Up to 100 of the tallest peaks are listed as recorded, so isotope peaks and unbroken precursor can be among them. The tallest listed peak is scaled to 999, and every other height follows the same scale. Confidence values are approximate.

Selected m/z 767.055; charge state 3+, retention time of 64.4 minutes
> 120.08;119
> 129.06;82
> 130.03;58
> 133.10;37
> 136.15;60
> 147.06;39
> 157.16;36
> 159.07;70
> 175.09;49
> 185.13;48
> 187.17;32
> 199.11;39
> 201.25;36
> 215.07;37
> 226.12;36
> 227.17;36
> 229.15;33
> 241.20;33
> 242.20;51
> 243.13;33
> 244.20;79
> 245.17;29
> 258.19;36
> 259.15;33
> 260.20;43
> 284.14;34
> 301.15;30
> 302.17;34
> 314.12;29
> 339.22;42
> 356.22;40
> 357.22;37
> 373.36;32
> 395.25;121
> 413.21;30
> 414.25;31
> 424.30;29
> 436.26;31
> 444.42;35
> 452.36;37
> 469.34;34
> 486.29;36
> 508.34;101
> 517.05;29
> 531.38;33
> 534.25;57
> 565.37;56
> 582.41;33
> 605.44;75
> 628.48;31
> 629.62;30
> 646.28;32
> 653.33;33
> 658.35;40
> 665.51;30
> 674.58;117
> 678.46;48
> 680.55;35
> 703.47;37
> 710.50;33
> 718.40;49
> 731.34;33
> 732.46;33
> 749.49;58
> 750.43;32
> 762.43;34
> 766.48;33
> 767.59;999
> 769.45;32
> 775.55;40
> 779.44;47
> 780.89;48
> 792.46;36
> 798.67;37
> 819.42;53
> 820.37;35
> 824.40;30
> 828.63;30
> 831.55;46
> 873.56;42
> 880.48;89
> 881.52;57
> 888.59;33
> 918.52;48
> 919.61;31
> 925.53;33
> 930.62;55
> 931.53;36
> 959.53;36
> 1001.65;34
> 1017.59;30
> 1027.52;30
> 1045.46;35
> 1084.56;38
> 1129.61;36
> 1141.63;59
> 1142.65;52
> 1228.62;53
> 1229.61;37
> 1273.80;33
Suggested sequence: QNLILTSATESGGFTTIEFNR [very strong]
Formula: C100H159N27O35 | Calculated monoisotopic mass: 2298.1492 Da | Share of listed intensity explained: 21% | Bond coverage: 13 of 20 | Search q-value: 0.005 | Precursor neutral mass: 2298.143 Da | Residues whose order the peaks leave open: Q1-L3, T6-E10, F19-N20
Peak identities: imm(F) = 120.08; y1-H2O = 157.16; y1 = 175.09; a2 = 215.07; b2-NH3 = 226.12; b3 = 356.22; y3 = 436.26; b4 = 469.34; y4 = 565.37; b5 = 582.41; b6-H2O = 665.51; y5 = 678.46; b14++ = 710.50; y6-NH3 = 762.43; y6 = 779.44; y7 = 880.48; y7 iso1 = 881.52; b9-NH3 = 925.53; y8 = 1027.52; y9 = 1084.56; y10 = 1141.63; y10 iso1 = 1142.65; y11 = 1228.62; y11 iso1 = 1229.61

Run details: Source organism: Exaiptasia diaphana. The sample: material: host tissue fraction (symbionts removed). The enzyme used for digestion was trypsin. The measurements used Orbitrap Fusion Lumos as the mass spectrometer and HCD for fragmentation. MS2 resolution: low (0.5 m/z tolerance).